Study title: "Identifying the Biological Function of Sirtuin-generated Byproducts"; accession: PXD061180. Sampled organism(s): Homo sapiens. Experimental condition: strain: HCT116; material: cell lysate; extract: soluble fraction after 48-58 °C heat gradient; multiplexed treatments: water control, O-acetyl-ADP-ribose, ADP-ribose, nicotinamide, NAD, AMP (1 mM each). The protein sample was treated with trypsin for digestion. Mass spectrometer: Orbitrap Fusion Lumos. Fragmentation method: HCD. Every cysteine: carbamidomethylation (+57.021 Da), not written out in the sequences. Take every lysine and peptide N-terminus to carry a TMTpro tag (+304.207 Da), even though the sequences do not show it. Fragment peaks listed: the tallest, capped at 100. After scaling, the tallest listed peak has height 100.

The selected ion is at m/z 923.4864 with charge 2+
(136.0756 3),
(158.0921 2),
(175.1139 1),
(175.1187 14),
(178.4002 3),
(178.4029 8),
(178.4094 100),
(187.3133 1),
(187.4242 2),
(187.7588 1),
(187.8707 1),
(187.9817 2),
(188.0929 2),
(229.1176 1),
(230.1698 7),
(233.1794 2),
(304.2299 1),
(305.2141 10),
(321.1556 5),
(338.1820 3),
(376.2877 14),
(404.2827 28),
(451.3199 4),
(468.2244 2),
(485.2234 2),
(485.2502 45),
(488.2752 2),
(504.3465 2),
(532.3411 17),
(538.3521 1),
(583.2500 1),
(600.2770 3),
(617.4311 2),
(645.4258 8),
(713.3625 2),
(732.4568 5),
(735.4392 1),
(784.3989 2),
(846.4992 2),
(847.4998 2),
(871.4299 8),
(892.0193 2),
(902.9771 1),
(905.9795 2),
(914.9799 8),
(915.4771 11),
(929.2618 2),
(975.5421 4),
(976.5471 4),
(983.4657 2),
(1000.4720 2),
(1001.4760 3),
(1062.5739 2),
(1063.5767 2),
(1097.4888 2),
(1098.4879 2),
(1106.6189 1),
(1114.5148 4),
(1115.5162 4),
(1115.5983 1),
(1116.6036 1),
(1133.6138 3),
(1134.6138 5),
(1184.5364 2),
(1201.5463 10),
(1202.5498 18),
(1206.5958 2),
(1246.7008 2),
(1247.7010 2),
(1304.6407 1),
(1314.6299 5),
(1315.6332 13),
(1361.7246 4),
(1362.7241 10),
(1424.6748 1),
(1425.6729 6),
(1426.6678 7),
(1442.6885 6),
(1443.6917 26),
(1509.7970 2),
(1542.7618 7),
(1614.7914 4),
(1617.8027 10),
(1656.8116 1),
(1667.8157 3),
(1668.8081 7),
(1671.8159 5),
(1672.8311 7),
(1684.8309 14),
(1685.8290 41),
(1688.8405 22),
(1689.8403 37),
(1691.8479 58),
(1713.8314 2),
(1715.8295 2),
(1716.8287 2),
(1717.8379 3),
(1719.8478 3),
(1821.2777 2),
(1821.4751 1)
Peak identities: y(1) +R 175.1187, y(2) +Y 338.1820, y(3) +F 485.2502, y(4) +D 600.2770, y(5) +I 713.3625, y(6) +A 784.3989, y(7) +S 871.4299, y(8) +E 1000.4720, y(9) +N 1114.5148, y(10) +S 1201.5463, y(11) +I 1314.6299, y(12) +Q 1442.6885, b(1) +V 404.2827, b(2) +Q 532.3411, b(3) +I 645.4258, b(4) +S 732.4568, b(5) +N 846.4992, b(6) +E 975.5421, b(7) +S 1062.5739, b(8) +A 1133.6138, b(9) +I 1246.7008, b(10) +D 1361.7246, y(1)-17 158.0921, y(2)-17 321.1556, y(3)-17 468.2244, y(4)-17 583.2500, y(9)-17 1097.4888, y(12)-18 1424.6748, y(12)-17 1425.6729, b(8)-18 1115.5983, a(1) 376.2877, a(2) 504.3465, a(3) 617.4311, prec-17^2+ 914.9799, immonium Y 136.0756, intact tag 305.2141, prec-17^2+ isotope 915.4771, b(6) isotope 976.5471, b(7) isotope 1063.5767, y(9)-17 isotope 1098.4879, y(9) isotope 1115.5162, b(8)-18 isotope 1116.6036, b(9) isotope 1247.7010, y(12)-17 isotope 1426.6678
Likeliest peptide: VQISNESAIDFYR 99%
Modified residues: only the fixed ones; Formula: C76[13C]7H129N19[15N]2O26; Precursor mass error: -0.6 ppm; Intensity explained: 37%; Bonds covered: 12 of 12; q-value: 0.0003; Organism: Homo sapiens; Cleavage: one end was not made by the enzyme; Stretches of unproven order: none